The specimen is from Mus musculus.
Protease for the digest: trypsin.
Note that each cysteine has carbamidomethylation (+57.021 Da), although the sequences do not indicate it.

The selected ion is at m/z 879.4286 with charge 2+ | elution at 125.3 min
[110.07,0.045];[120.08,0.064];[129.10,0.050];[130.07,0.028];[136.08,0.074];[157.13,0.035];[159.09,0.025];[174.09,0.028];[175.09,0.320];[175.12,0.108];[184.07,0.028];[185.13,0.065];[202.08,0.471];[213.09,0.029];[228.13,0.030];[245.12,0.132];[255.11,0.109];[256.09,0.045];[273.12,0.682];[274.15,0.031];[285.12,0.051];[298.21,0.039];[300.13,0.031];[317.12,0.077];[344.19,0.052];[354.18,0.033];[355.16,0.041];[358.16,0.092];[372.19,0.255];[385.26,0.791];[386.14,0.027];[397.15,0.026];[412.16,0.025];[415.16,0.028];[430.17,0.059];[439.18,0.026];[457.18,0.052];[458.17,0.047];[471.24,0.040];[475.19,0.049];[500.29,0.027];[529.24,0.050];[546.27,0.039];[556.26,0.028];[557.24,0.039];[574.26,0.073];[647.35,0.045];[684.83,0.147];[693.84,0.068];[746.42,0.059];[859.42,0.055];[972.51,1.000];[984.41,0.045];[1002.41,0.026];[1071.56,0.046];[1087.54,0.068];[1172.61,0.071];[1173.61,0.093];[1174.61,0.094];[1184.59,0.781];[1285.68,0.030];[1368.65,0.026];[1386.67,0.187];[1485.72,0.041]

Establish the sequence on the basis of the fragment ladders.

For the precursor at m/z 879.4286 in charge state 2+, the neutral mass is 1756.843 Da.

Take water plus a proton (19.018) as the start and read the y series from the C-terminus:
y1 175.12: +156.10 = R
y3 385.26: +210.14 = a gap that may be L/I + P (this step gives no order)
y4 500.29: +115.03 = D
y5 647.35: +147.06 = F
y6 746.42: +99.07 = V
y8 972.51: +226.09 = a gap that may be E + P (this step gives no order)
y9 1087.54: +115.03 = D
y10 1184.59: +97.05 = P
y ion 1386.67: +202.08 = a gap that may be A + M, or T + T (this step gives no order)
y ion 1485.72: +99.05 = V
Delta mass, final y ion to intact peptide (MH+): 272.13 = a gap, not read here

Here is the b series, read from the N-terminus and starting from a proton (1.007):
b2 202.08: +201.07 = a gap that may be N + S (this step gives no order)
b3 273.12: +71.04 = A
b4 372.19: +99.07 = V
b ion 574.26: +202.07 = a gap that may be A + M, or D + S (this step gives no order)

What the steps support is <gap 201.07>AV<gap 202.07>PD<gap 226.09>VFD<gap 210.14>R; they leave the rest open.

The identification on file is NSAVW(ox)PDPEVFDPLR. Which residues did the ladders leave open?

Gap 201.07 -> NS (201.075)
Gap 202.07 -> W(ox) (202.074)
Gap 226.09 -> PE (226.095)
Gap 210.14 -> PL (210.137)
Total: 1756.842 Da calculated, 1756.843 Da from the precursor.

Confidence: 90%
Ion assignments: 120.08 -> imm(F), 159.09 -> imm(W), 174.09 -> a2, 175.12 -> y1, 184.07 -> b2-H2O, 202.08 -> b2, 213.09 -> int(PD), 245.12 -> a3, 255.11 -> b3-H2O, 256.09 -> b3-NH3, 273.12 -> b3, 300.13 -> int(W(ox)P), 344.19 -> a4, 354.18 -> b4-H2O, 355.16 -> b4-NH3, 372.19 -> b4, 385.26 -> y3, 415.16 -> int(W(ox)PD), 439.18 -> int(PDPE), 500.29 -> y4, 546.27 -> a5, 557.24 -> b5-NH3, 574.26 -> b5, 647.35 -> y5, 684.83 -> y11-H2O^2, 693.84 -> y11^2, 746.42 -> y6, 972.51 -> y8, 1087.54 -> y9, 1184.59 -> y10, 1368.65 -> y11-H2O, 1386.67 -> y11, 1485.72 -> y12